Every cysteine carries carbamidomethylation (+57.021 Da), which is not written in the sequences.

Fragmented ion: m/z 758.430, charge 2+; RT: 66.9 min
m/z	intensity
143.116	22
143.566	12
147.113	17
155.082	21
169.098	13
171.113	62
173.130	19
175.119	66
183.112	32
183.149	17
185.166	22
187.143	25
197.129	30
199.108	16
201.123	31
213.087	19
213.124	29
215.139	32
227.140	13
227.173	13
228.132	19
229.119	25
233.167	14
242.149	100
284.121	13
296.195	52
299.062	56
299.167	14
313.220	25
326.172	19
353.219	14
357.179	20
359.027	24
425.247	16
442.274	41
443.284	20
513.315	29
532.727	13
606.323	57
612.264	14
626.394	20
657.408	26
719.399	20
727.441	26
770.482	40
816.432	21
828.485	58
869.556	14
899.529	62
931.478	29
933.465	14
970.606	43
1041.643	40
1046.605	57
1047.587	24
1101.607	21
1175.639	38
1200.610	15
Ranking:
- IGAVEFATTIAPGLR (prob. 99%)
Mods: none
Chemical formula: C69H114N18O20
Calculated monoisotopic mass: 1514.8457 Da
Explained intensity: 38%
Cleavages seen: 11 of 14
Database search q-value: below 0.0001
From protein: ATPase BagA (bagA, P9WKX5)
Position in protein: 119-133
Species: Mycobacterium tuberculosis
Annotated peaks: 242.149 [b3], 175.119 [y1], 171.113 [b2], 899.529 [y9], 828.485 [y8], 1046.605 [y10], 442.274 [y4], 1175.639 [y11], 513.315 [y5], 727.441 [y7], 143.116 [a2], 626.394 [y6], 357.179 [internal GAVE], 228.132 [internal GAV], 425.247 [y4-NH3]

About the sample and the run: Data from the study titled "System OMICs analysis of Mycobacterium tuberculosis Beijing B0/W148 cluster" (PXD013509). Taxonomy: Mycobacterium tuberculosis. Cells grown statically in Middlebrook 7H9 with OADC, bead-beating lysis, SDS/DTT, 1D SDS-PAGE, in-gel trypsin digestion (fractionated or total load), C18 cleanup; nano-LC C18 with Q Exactive HF, data-dependent top-25 HCD. The sample: material: cells; medium: Middlebrook 7H9 with OADC; extract: whole-cell lysate, in-gel trypsin digest. The sample was digested using trypsin.